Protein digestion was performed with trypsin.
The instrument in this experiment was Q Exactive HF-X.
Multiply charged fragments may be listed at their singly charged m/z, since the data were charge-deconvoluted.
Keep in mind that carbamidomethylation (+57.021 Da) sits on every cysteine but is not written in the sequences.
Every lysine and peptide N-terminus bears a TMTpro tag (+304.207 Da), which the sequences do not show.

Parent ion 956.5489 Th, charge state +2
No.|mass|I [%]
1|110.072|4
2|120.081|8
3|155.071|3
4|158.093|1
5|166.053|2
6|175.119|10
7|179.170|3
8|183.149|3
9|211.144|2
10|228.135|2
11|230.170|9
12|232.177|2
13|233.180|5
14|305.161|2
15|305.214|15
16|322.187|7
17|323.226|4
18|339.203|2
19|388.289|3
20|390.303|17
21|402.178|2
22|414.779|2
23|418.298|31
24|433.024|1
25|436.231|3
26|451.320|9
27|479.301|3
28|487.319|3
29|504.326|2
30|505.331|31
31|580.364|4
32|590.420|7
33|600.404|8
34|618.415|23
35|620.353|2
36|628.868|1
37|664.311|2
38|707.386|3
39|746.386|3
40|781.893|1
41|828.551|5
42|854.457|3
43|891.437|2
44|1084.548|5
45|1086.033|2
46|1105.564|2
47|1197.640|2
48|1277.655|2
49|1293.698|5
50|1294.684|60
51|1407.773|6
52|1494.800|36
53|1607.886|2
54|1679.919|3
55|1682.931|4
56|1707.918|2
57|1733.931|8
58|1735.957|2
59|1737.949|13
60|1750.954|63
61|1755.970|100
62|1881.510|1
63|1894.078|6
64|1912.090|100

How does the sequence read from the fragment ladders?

In neutral form, the 2+ precursor at m/z 956.5489 has a mass of 1911.083 Da.

The y series is read from the C-terminus and starts from water plus a proton (19.018):
y1 175.119: +156.101 = R
y2 322.187: +147.068 = F
y3 436.231: +114.044 = N
y5 620.353: +184.122 = perhaps A + L/I (order unknown)
y6 707.386: +87.033 = S
y7 854.457: +147.071 = F
y9 1084.548: +230.091 = perhaps E + T, or M + V (order unknown)
y10 1197.640: +113.092 = L/I
y11 1294.684: +97.044 = P
y12 1407.773: +113.089 = L/I
y13 1494.800: +87.027 = S
Remaining mass between the last y ion and MH+: 417.29 = L/I with the terminal +304.21

b ladder, starting at 1.007 for a proton, read from the N-terminus:
b1 418.298: +417.291 = L/I with the terminal +304.21
b2 505.331: +87.033 = S
b3 618.415: +113.084 = L/I
b5 828.551: +210.136 = perhaps L/I + P (order unknown)

These singly charged ions give only part of the sequence: LSLPL<230.091>FS<184.122>NFR. L = Leu or Ile.

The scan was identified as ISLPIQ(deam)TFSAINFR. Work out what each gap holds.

The gap of 230.091 is Q(deam)T, calculated 230.090.
The gap of 184.122 is AI, calculated 184.121.
Its calculated mass is 1911.079 Da, and the precursor gives 1911.083.

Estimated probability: 0.98
Fragment assignments:
120.081: imm. F
158.093: y1-17
175.119: y1
183.149: int(LP-28)
211.144: int(LP)
228.135: int(IN)
305.161: y2-17
305.214: tag ion
322.187: y2
390.303: a1
418.298: b1
436.231: y3
487.319: b2-18
505.331: b2
590.420: a3
600.404: b3-18
618.415: b3
620.353: y5
707.386: y6
828.551: b5
854.457: y7
1084.548: y9
1197.640: y10
1277.655: y11-17
1294.684: y11
1407.773: y12
1494.800: y13
1912.090: p